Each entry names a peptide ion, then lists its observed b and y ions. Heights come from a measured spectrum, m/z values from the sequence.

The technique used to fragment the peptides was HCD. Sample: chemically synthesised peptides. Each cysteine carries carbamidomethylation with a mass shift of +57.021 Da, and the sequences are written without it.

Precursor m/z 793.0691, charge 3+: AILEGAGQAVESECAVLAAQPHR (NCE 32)
picco 175.119 int. 130 y1+
picco 185.128 int. 569 b2+
picco 298.213 int. 240 b3+
picco 409.231 int. 759 y3+
picco 537.289 int. 230 y4+
picco 608.326 int. 420 y5+
picco 679.363 int. 819 y6+
picco 792.448 int. 999 y7+
picco 891.516 int. 360 y8+
picco 911.947 int. 140 y17++
picco 962.553 int. 310 y9+
picco 975.976 int. 200 y19++
picco 1040.497 int. 150 y20++
picco 1097.039 int. 110 y21++
picco 1122.584 int. 340 y10+
picco 1251.626 int. 190 y11+
picco 1338.658 int. 529 y12+
picco 1467.701 int. 440 y13+

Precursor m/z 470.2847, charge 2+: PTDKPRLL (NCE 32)
picco 132.102 int. 30 y1+
picco 199.108 int. 180 b2+
picco 313.721 int. 70 y5++
picco 314.135 int. 140 b3+
picco 348.195 int. 50 b6++
picco 371.235 int. 50 y6++
picco 401.287 int. 40 y3+
picco 404.737 int. 40 b7++
picco 421.758 int. 300 y7++
picco 442.230 int. 40 b4+
picco 498.340 int. 899 y4+
picco 626.435 int. 789 y5+
picco 695.383 int. 10 b6+
picco 741.462 int. 839 y6+
picco 808.468 int. 20 b7+
picco 842.509 int. 999 y7+

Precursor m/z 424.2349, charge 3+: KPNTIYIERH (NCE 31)
picco 156.077 int. 206 y1+
picco 156.593 int. 41 y2++
picco 221.114 int. 21 y3++
picco 226.155 int. 103 b2+
picco 277.656 int. 124 y4++
picco 312.178 int. 175 y2+
picco 340.198 int. 51 b3+
picco 359.188 int. 165 y5++
picco 415.730 int. 10 y6++
picco 441.220 int. 773 y3+
picco 523.275 int. 21 y8++
picco 554.305 int. 999 y4+
picco 558.314 int. 41 b9++
picco 571.801 int. 134 y9++
picco 717.368 int. 793 y5+
picco 830.452 int. 72 y6+
picco 931.500 int. 62 y7+
picco 1045.542 int. 41 y8+

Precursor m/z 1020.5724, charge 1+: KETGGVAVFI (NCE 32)
picco 258.145 int. 140 b2+
picco 279.170 int. 80 y2+
picco 359.193 int. 90 b3+
picco 416.214 int. 90 b4+
picco 473.235 int. 100 b5+
picco 572.304 int. 619 b6+
picco 643.341 int. 789 b7+
picco 742.409 int. 999 b8+
picco 889.478 int. 440 b9+

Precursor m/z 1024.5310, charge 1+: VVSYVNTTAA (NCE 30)
picco 199.144 int. 430 b2+
picco 262.140 int. 120 y3+
picco 286.176 int. 400 b3+
picco 449.239 int. 999 b4+
picco 477.230 int. 170 y5+
picco 548.308 int. 290 b5+
picco 662.351 int. 100 b6+
picco 763.398 int. 120 b7+

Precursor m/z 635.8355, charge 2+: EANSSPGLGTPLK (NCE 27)
picco 147.113 int. 50 y1+
picco 201.087 int. 70 b2+
picco 315.130 int. 60 b3+
picco 357.250 int. 180 y3+
picco 391.742 int. 100 y8++
picco 402.162 int. 20 b4+
picco 435.258 int. 20 y9++
picco 458.297 int. 40 y4+
picco 489.194 int. 40 b5+
picco 515.319 int. 110 y5+
picco 628.403 int. 20 y6+
picco 685.424 int. 70 y7+
picco 782.477 int. 999 y8+
picco 869.509 int. 230 y9+
picco 914.421 int. 20 b10+
picco 956.541 int. 170 y10+
picco 1070.584 int. 120 y11+

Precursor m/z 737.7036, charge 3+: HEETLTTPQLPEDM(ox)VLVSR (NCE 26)
picco 262.151 int. 110 y2+
picco 267.109 int. 30 b2+
picco 361.219 int. 70 y3+
picco 455.219 int. 20 b8++
picco 474.303 int. 50 y4+
picco 497.199 int. 20 b4+
picco 519.249 int. 90 b9++
picco 531.268 int. 819 y9++
picco 573.372 int. 20 y5+
picco 575.791 int. 130 b10++
picco 587.810 int. 120 y10++
picco 610.283 int. 70 b5+
picco 624.317 int. 20 b11++
picco 700.366 int. 270 y12++
picco 711.331 int. 100 b6+
picco 720.407 int. 40 y6+
picco 750.890 int. 20 y13++
picco 812.378 int. 480 b7+
picco 835.434 int. 60 y7+
picco 964.477 int. 50 y8+
picco 1037.490 int. 360 b9+
picco 1061.530 int. 999 y9+
picco 1150.574 int. 220 b10+
picco 1174.614 int. 90 y10+
picco 1399.725 int. 20 y12+

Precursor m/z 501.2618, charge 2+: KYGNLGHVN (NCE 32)
picco 133.061 int. 229 y1+
picco 232.129 int. 281 y2+
picco 292.166 int. 94 b2+
picco 349.187 int. 31 b3+
picco 369.188 int. 218 y3+
picco 385.701 int. 999 b7++
picco 426.210 int. 198 y4+
picco 435.235 int. 187 b8++
picco 463.230 int. 21 b4+
picco 539.294 int. 104 y5+
picco 576.314 int. 42 b5+
picco 633.336 int. 375 b6+
picco 653.337 int. 52 y6+
picco 710.358 int. 458 y7+
picco 770.394 int. 770 b7+
picco 869.463 int. 62 b8+
picco 873.421 int. 468 y8+